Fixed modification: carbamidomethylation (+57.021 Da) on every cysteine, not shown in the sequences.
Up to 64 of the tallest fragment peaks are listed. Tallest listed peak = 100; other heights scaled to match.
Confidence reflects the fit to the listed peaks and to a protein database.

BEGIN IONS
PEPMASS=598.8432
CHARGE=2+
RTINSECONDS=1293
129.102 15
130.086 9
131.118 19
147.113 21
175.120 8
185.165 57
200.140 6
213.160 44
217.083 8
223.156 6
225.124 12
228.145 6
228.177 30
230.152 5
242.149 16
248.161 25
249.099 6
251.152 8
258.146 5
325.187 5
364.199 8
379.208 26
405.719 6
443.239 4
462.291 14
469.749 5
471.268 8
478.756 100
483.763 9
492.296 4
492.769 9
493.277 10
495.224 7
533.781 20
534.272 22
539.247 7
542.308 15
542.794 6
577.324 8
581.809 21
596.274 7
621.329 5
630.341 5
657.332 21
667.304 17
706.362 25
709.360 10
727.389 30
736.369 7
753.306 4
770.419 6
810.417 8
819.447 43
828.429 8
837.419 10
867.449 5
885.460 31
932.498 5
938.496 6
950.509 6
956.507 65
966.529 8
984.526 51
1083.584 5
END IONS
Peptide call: IVVGTPHQFAK
Est. probability: 99%
Precursor mass error: +0.4 ppm | Share of listed intensity explained: 39% | Taxon: Equus caballus | Order taken from the database: Q8-A10
Ions assigned: y1 = 147.113, y4 = 493.277, y5 = 630.341, y6 = 727.389, y6²⁺ = 364.199, y7 = 828.429, y8 = 885.460, y8²⁺ = 443.239, y9 = 984.526, y9²⁺ = 492.769, y10 = 1083.584, y10²⁺ = 542.308, b2 = 213.160, y1-H2O = 129.102, y1-NH3 = 130.086, y2-H2O = 200.140, y7-H2O = 810.417, y7-H2O²⁺ = 405.719, y8-H2O = 867.449, y9-H2O = 966.529, y9-H2O²⁺ = 483.763, y10-NH3²⁺ = 533.781, a2 = 185.165, int VGT = 258.146
Another precursor seems to contribute: LQHLEDTLTK (2+, m/z 599.33): b2 = 242.149, y2 = 248.161, b3 = 379.208, y4 = 462.291, b4 = 492.296, y5 = 577.324, y6 = 706.362, b6 = 736.369, y7 = 819.447, y8 = 956.507

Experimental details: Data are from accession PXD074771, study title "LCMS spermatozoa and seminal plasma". Organism: Equus caballus. Conditions of this sample: material: spermatozoa (semen pellet). The proteins had been digested by trypsin. Spectra from Q Exactive HF, fragmentation method HCD.